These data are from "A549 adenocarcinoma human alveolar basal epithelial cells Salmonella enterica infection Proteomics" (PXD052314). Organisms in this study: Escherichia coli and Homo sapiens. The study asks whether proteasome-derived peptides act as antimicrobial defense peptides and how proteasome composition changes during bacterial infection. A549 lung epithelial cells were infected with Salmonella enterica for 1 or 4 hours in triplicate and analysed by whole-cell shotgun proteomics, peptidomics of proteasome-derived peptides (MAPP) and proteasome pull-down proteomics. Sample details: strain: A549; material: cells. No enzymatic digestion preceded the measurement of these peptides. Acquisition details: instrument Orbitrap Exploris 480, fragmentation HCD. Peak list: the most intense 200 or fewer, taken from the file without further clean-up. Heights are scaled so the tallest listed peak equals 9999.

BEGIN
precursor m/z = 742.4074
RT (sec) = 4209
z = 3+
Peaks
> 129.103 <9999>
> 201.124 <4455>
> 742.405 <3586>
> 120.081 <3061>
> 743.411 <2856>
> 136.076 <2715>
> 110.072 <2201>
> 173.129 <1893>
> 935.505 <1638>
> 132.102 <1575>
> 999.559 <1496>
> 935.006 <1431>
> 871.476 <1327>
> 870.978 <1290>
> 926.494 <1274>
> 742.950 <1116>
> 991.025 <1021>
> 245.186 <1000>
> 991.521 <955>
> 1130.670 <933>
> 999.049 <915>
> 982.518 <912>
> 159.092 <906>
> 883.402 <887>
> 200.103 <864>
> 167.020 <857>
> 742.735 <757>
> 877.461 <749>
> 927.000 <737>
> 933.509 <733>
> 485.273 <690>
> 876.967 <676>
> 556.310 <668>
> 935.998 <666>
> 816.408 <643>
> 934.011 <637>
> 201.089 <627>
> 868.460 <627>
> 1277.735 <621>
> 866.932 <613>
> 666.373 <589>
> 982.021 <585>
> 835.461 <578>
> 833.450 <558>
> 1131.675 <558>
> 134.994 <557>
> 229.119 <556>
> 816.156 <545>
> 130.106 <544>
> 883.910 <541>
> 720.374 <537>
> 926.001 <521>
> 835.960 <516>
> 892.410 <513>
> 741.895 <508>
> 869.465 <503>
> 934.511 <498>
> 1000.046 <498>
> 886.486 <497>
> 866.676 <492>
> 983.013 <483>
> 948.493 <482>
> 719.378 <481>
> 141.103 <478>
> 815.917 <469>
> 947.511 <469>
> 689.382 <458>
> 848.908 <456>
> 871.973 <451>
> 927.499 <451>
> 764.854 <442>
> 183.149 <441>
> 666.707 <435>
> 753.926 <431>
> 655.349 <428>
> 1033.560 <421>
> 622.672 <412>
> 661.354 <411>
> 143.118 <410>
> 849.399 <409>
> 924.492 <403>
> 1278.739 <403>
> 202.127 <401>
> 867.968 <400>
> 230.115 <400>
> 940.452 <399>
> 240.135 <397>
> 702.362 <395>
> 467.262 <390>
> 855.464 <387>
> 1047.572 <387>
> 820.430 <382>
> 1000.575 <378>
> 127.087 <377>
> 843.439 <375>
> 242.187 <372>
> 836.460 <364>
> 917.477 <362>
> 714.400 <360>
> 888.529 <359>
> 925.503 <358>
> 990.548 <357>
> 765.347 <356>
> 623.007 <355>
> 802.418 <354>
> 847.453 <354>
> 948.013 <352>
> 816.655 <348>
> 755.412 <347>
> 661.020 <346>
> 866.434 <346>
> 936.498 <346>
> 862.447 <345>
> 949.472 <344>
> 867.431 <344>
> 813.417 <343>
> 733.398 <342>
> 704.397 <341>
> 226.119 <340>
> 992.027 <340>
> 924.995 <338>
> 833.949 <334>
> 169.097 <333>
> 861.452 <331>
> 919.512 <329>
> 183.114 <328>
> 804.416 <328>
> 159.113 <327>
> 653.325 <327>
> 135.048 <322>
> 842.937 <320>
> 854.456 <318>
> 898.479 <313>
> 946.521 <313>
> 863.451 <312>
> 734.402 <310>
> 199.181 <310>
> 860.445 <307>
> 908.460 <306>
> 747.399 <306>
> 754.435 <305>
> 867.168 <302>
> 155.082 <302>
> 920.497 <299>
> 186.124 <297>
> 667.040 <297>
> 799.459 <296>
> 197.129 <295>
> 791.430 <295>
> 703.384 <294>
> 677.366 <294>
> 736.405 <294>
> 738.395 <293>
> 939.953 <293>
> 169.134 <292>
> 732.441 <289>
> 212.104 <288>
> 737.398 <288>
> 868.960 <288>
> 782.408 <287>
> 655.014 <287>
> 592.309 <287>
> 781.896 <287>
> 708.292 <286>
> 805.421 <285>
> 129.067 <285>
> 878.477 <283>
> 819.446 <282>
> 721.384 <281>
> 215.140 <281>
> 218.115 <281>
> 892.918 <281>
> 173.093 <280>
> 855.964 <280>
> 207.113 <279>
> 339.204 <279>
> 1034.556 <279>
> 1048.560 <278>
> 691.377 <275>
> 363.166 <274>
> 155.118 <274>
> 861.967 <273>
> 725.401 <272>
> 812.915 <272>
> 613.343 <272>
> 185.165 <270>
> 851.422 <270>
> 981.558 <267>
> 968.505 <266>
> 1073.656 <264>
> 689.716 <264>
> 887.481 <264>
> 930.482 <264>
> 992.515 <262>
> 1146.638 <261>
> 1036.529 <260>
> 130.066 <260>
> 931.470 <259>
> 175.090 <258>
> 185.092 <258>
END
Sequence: DIKQAYTQFGGKRPFGVSLL [0.99]
Mods: none
Formula: C103H161N27O28
Theoretical neutral mass: 2224.2004 Da
Precursor mass error: -0.0 ppm
Intensity explained: 44%
Bond coverage: 14 of 19
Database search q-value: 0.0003
From protein: Proteasome subunit alpha type-4 (PSMA4, P25789)
Position in protein: 116-135
Fragment assignments: 132.102 = y1+, 245.186 = y2+, 732.441 = y7+, 888.529 = y8+, 1073.656 = y10+, 1130.670 = y11+, 1277.735 = y12+, 753.926 = y14++, 835.461 = y15++, 870.978 = y16++, 935.006 = y17++, 999.049 = y18++, 666.373 = y18+++, 229.119 = b2+, 485.273 = b4+, 556.310 = b5+, 719.378 = b6+, 820.430 = b7+, 948.493 = b8+, 747.399 = b13++, 947.511 = b17++, 991.025 = b18++, 1047.572 = b19++, 861.967 = y16-H2O++, 926.001 = y17-H2O++, 926.494 = y17-NH3++, 990.548 = y18-NH3++, 339.204 = b3-H2O+, 467.262 = b4-H2O+, 802.418 = b7-H2O+, 930.482 = b8-H2O+, 738.395 = b13-H2O++, 860.445 = b15-H2O++, 982.021 = b18-H2O++, 982.518 = b18-NH3++, 201.124 = a2+, 691.377 = a6+, 736.405 = p-H2O+++, 742.405 = p+++, 186.124 = int GK, 200.103 = int QA, 212.104 = int TQ-H2O, 230.115 = int TQ, 242.187 = int IK, 363.166 = int QAY, 120.081 = immonium F, 136.076 = immonium Y, 202.127 = a2+ 13C, 666.707 = y18+++ 13C, 667.040 = y18+++ 13C2, 742.735 = p+++ 13C, 835.960 = y15++ 13C, 836.460 = y15++ 13C2, 871.476 = y16++ 13C, 871.973 = y16++ 13C2, 927.000 = y17-NH3++ 13C, 927.499 = y17-NH3++ 13C2, 935.505 = y17++ 13C, 935.998 = y17++ 13C2, 936.498 = y17++ 13C3, 948.013 = b17++ 13C, 983.013 = b18-NH3++ 13C, 991.521 = b18++ 13C, 992.027 = b18++ 13C2, 999.559 = y18++ 13C, 1131.675 = y11+ 13C, 1278.739 = y12+ 13C